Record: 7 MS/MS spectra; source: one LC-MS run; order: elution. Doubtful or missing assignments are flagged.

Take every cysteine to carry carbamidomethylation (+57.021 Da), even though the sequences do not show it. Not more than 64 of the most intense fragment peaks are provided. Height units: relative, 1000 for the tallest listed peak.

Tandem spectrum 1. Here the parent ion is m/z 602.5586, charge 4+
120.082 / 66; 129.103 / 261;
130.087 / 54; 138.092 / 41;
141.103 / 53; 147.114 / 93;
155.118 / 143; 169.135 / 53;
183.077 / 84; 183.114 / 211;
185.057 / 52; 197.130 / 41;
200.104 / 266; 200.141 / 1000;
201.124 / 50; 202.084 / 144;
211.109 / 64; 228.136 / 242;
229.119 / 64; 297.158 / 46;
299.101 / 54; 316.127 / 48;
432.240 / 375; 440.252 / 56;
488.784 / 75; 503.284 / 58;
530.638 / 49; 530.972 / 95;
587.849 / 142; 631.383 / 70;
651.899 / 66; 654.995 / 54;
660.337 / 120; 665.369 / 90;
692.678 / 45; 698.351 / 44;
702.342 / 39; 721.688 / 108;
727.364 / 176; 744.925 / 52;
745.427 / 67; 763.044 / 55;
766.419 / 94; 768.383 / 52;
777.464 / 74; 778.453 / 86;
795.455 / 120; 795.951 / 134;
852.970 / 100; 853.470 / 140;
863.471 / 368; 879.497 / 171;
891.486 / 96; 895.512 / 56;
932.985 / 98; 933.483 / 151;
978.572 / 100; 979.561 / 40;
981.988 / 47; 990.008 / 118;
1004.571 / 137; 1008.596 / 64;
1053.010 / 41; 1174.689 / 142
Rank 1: NLSNNCDTGEKPVVTFKENIK [almost certain]
Explained intensity: 63%
Bonds covered: 15 of 20
Protein match: Nonsense-mediated mRNA decay factor SMG7 (SMG7, Q92540)
Fragment annotation:
120.082  Imm-F
129.103  y1-H2O
130.087  y1-NH3
147.114  y1
169.135  int(PV-CO)
183.114  int(LS-H2O)
197.130  int(PV)
200.141  a2
201.124  int(LS)
202.084  int(SN)
211.109  b2-NH3
228.136  b2
297.158  b3-H2O
316.127  int(SNN)
440.252  y7++
503.284  y4
530.638  y14+++
587.849  y10++
631.383  y5
651.899  y11++
660.337  y17+++
698.351  y18+++
727.364  y19+++
744.925  y13++
745.427  y13++ M+1
778.453  y6
795.455  y14++
795.951  y14++ M+1
852.970  y15++
853.470  y15++ M+1
879.497  y7
932.985  y16++
933.483  y16++ M+1
978.572  y8
990.008  y17++
1174.689  y10

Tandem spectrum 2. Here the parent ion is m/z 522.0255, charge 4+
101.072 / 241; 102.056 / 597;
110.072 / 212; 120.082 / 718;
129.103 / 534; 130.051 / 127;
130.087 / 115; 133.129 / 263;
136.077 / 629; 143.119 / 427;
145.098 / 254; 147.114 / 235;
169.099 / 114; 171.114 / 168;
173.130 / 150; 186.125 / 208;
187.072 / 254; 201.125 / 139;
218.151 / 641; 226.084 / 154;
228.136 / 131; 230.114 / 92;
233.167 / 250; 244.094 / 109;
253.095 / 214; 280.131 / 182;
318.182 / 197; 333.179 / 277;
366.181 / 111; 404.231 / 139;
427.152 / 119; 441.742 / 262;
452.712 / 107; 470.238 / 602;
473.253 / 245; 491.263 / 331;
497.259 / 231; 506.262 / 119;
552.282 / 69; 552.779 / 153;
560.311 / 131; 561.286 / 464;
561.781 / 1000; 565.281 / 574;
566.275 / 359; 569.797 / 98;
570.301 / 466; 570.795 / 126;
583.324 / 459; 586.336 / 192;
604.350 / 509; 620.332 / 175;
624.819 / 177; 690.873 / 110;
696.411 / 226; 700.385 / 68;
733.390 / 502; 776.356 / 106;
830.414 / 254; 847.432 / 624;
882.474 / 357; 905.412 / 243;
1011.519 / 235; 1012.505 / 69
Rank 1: KQFSLENVQEGEILHDAK [almost certain]
Explained intensity: 65%
Bonds covered: 13 of 17
Protein match: NEDD4-binding protein 1 (N4BP1, O75113)
Fragment annotation:
101.072  Imm-Q
102.056  Imm-E
110.072  Imm-H
120.082  Imm-F
129.103  y1-H2O
130.087  y1-NH3
147.114  y1
187.072  int(EG)
201.125  y2-NH3
218.151  y2
226.084  int(EN-H2O)
228.136  int(VQ)
244.094  int(EN)
253.095  int(HD)
333.179  y3
366.181  int(LHD)
404.231  b3
441.742  y8++
470.238  y4
473.253  b4-H2O
491.263  b4
497.259  y9-H2O++
506.262  y9++
561.286  y15+++
561.781  y10-NH3++
583.324  y5
586.336  b5-H2O
604.350  b5
696.411  y6
733.390  b6
830.414  b7-NH3
847.432  b7
882.474  y8
1011.519  y9

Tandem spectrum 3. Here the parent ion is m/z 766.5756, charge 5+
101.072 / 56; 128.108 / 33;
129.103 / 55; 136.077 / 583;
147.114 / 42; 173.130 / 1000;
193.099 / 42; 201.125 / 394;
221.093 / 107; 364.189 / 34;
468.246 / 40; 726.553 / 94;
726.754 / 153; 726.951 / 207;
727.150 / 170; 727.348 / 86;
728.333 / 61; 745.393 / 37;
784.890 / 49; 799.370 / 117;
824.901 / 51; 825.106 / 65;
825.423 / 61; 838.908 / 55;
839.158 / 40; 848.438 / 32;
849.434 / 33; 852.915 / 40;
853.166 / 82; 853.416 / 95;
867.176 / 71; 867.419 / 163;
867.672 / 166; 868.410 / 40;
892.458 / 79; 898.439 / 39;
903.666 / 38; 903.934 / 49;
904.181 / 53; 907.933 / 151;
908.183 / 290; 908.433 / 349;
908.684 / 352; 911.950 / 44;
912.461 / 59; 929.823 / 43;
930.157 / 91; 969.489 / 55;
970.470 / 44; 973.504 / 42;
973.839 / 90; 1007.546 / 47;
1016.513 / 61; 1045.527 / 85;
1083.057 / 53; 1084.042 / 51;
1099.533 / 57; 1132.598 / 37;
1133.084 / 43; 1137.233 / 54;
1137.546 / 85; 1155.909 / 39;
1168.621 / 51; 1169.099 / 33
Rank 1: TVYGGGCSEMLMAHAVTQLANRTPGKEAVAMESYAK [highly likely]
Explained intensity: 56%
Bonds covered: 17 of 35
Protein match: T-complex protein 1 subunit beta (CCT2, P78371)
Fragment annotation:
101.072  Imm-Q
129.103  y1-H2O
136.077  Imm-Y
147.114  y1
173.130  a2
193.099  int(YG-CO)
201.125  b2
221.093  int(YG)
364.189  b3
468.246  y4
726.553  y34^5
726.754  y34^5 M+1
726.951  y34^5 M+2
727.150  y34^5 M+3
728.333  y6
799.370  y7
848.438  y24+++
868.410  b25+++
898.439  y8
911.950  y17++
929.823  y26+++
930.157  y26+++ M+1
969.489  y9
973.504  y27+++
973.839  y27+++ M+1
1016.513  y28+++
1045.527  y29+++
1083.057  y20++
1132.598  y21++
1155.909  y33+++

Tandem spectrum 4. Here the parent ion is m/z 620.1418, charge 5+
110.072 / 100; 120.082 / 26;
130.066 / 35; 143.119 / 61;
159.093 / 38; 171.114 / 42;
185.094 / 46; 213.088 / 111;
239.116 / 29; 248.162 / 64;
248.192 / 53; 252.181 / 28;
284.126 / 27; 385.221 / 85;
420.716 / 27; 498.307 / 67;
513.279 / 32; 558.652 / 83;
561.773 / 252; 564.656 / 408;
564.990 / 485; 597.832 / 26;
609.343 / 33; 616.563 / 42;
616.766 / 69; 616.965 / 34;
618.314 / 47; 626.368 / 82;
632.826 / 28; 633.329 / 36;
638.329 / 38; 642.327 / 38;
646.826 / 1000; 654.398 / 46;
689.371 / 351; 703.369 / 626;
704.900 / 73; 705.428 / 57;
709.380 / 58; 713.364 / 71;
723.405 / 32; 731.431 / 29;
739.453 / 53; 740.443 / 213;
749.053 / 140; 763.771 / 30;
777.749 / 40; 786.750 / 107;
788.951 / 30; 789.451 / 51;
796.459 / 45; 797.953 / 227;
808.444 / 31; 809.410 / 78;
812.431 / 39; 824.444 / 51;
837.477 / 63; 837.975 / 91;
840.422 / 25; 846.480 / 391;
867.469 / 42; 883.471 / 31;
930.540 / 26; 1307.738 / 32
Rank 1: FGRFDREVDIGIPDATGRLEILQIHTK [almost certain]
Explained intensity: 76%
Bonds covered: 13 of 26
Protein match: Transitional endoplasmic reticulum ATPase (VCP, P55072)
Fragment annotation:
110.072  Imm-H
120.082  Imm-F
143.119  int(IG-CO)
171.114  int(IG)
185.094  int(PD-CO)
213.088  int(PD)
239.116  int(HT)
248.162  y2
284.126  int(PDA)
385.221  y3
498.307  y4
561.773  b9++
564.656  y15+++
564.990  y15+++ M+1
609.343  y5-NH3
618.314  b10++
626.368  y5
646.826  b11++
654.398  y11++
703.369  b12++
731.431  y13-H2O++
739.453  y6
740.443  y13++
749.053  b20+++
786.750  b21+++
788.951  y14-H2O++
789.451  y14-H2O++ M+1
797.953  y14++
809.410  b14++
824.444  b22+++
837.477  y15-H2O++
837.975  y15-NH3++
846.480  y15++

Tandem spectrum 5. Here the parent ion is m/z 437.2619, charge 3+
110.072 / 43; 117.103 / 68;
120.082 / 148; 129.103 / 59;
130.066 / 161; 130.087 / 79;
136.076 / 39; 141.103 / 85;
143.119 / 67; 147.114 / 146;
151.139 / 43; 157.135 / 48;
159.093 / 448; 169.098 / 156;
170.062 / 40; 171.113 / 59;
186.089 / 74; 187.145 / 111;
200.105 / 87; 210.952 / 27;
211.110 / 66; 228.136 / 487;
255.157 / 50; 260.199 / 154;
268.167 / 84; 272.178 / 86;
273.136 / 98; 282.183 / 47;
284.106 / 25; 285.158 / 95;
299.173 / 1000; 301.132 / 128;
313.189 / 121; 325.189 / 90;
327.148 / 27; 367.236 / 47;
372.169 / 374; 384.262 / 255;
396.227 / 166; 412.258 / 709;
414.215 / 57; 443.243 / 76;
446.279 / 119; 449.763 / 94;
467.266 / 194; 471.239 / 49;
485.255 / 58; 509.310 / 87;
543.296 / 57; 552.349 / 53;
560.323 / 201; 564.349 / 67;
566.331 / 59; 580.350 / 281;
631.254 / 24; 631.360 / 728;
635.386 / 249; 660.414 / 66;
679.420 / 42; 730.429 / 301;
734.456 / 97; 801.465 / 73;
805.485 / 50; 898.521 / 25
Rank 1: VQAIPAVANWIK [almost certain]
Explained intensity: 77%
Bonds covered: 10 of 11
Protein match: Hematopoietic prostaglandin D synthase (HPGDS, O60760)
Fragment annotation:
129.103  y1-H2O
130.087  y1-NH3
141.103  int(PA-CO)
143.119  int(AV-CO)
147.114  y1
159.093  Imm-W
169.098  int(PA)
171.113  int(AV)
186.089  int(AN)
200.105  int(QA)
211.110  b2-NH3
228.136  b2
260.199  y2
268.167  int(PAV)
273.136  int(NW-CO)
282.183  int(AIP)
285.158  int(VAN)
299.173  b3
301.132  int(NW)
313.189  int(QAI)
372.169  int(ANW)
384.262  a4
412.258  b4
414.215  int(NWI)
446.279  y3
449.763  y8++
471.239  int(VANW)
485.255  int(ANWI)
509.310  b5
543.296  y4-NH3
560.323  y4
580.350  b6
631.360  y5
679.420  b7
730.429  y6
801.465  y7
898.521  y8

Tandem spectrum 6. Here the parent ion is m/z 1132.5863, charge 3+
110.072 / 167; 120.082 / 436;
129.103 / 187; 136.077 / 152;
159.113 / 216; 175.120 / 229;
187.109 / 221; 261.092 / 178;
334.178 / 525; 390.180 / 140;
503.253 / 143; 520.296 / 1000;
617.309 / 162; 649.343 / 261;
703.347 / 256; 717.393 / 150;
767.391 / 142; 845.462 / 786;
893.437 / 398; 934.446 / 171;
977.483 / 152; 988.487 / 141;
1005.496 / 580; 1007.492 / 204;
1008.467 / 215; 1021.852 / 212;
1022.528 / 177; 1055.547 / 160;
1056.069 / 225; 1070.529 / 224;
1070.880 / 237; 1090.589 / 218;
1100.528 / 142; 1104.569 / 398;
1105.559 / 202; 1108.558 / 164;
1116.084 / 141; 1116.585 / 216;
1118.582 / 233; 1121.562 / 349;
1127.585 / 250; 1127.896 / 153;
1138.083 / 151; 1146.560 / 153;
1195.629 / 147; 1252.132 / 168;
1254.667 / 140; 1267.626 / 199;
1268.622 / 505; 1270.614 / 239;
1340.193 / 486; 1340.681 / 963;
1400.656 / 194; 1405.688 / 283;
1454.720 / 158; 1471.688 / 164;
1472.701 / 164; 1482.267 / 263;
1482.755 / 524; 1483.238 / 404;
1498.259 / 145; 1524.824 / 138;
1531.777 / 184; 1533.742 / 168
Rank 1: SVFVGNLPYKVEESAIEKHFLDCGSIMAVR [highly likely]
Explained intensity: 36%
Bonds covered: 11 of 29
Protein match: RNA-binding protein 34 (RBM34, P42696)
Fragment annotation:
110.072  Imm-H
120.082  Imm-F
136.077  Imm-Y
159.113  a2
175.120  y1
187.109  b2
334.178  b3
703.347  y12++
717.393  b7
767.391  y13++
893.437  y8
1008.467  y9
1055.547  b19-H2O++
1056.069  b19-NH3++
1121.562  y10
1138.083  b20++
1252.132  b22++
1268.622  y11
1340.193  y23++
1405.688  y12
1482.267  y26++
1531.777  y27++
1533.742  y13

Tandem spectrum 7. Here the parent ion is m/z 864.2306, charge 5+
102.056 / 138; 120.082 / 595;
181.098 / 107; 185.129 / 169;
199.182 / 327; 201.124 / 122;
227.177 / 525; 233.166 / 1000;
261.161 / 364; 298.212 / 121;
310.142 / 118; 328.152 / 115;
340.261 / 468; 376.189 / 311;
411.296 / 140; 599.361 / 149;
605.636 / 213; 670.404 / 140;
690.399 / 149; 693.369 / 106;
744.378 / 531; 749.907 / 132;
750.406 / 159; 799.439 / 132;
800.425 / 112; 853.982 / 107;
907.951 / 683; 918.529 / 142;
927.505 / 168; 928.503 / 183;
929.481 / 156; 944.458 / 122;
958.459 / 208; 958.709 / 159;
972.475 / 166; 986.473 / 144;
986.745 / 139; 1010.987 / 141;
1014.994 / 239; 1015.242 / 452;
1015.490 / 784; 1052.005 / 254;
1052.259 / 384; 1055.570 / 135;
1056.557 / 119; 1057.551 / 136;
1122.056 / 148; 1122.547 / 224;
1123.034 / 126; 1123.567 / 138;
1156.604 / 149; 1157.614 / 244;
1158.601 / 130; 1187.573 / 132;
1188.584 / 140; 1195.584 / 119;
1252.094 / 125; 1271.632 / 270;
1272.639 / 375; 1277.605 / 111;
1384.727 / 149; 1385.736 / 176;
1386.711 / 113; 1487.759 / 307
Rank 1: IFDIDEAEEGVKDLKIESDVQEPTEPEDDLDIMLGNKK [about even]
Fragment annotation:
102.056  Imm-E
120.082  Imm-F
233.166  a2
261.161  b2
310.142  int(EPT-H2O)
328.152  int(EPT)
376.189  b3
605.636  y16+++
690.399  y6
744.378  y13++
907.951  y16++
918.529  y8
972.475  y17++
1123.567  b20++
1195.584  y32+++
1487.759  y13

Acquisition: The sample analysed here came from Homo sapiens. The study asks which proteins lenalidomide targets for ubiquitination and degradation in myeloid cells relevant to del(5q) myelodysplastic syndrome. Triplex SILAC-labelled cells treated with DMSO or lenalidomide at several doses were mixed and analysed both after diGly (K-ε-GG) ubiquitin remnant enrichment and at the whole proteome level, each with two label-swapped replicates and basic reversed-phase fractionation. Experimental condition: extract: whole proteome; method: triplex SILAC (light/medium/heavy), basic reversed-phase fractionation, Q Exactive; silac mix: light DMSO, medium lenalidomide 1 uM, heavy lenalidomide 10 uM; fraction: 22. The digest was prepared with trypsin. Fragmented by HCD.